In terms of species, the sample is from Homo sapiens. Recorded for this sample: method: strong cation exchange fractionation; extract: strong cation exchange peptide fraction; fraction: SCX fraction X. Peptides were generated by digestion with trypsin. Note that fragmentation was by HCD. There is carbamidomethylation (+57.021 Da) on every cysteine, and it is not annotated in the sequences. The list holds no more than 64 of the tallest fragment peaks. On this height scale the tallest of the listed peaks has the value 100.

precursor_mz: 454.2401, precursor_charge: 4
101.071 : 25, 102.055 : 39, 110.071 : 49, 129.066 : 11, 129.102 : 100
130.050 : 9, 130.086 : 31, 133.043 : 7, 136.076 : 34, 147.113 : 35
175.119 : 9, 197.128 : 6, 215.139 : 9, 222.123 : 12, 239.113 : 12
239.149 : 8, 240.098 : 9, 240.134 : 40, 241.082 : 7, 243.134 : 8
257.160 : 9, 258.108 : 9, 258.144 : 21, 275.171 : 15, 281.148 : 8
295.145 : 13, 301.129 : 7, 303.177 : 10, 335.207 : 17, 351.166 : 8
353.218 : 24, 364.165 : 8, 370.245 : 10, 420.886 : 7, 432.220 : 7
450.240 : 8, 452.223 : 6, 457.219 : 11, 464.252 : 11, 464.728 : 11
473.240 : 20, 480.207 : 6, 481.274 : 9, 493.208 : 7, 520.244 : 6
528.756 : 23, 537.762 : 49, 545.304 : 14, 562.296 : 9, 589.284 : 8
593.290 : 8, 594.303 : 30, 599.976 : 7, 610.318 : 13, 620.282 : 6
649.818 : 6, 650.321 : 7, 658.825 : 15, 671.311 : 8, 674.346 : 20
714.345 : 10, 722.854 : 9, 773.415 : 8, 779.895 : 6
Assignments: 129.10 = y1-H2O, 537.76 = y8²⁺, 240.13 = b2-NH3, 102.06 = immonium E, 147.11 = y1, 130.09 = y1-NH3, 594.30 = y9²⁺, 101.07 = a1, 353.22 = b3-NH3, 528.76 = y8-H2O²⁺, 258.14 = y2-NH3, 473.24 = y7²⁺, 658.83 = y10²⁺, 275.17 = y2, 610.32 = b5-NH3, 464.73 = y7-NH3²⁺, 714.35 = y11-NH3²⁺, 370.25 = b3, 257.16 = b2, 481.27 = b4-NH3, 240.10 = internal-QE-H2O, 722.85 = y11²⁺, 258.11 = internal-QE, 215.14 = internal-EL-CO, 243.13 = internal-EL, 239.15 = b2-H2O, 650.32 = y10-H2O²⁺ 13C, 649.82 = y10-H2O²⁺
Sequences that fit:
1. QKLQELEQQREEQK (99%)
Elemental formula: C75H128N24O28
Theoretical neutral mass: 1812.9330 Da
Mass error: -0.9 ppm
Bond coverage: 8 of 13
Species: Homo sapiens
Observed mass: 1812.931 Da